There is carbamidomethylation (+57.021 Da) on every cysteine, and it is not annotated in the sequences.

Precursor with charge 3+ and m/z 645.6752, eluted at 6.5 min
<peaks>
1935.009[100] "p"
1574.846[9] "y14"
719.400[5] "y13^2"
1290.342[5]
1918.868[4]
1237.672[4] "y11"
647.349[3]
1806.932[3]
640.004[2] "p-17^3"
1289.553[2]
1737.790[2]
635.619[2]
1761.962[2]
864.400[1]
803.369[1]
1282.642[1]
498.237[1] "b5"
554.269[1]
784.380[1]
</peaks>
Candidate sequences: {"SSSVHSIPSTANRPNRPK": "60%"}
Measured neutral mass: 1934.004 Da

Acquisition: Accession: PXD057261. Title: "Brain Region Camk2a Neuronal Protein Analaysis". The specimen is from Mus musculus. Experimental condition: extract: BONCAT-labelled protein enrichment (DBCO beads). Digestion of the proteins employed trypsin. The mass spectrometer used for acquisition was timsTOF Pro.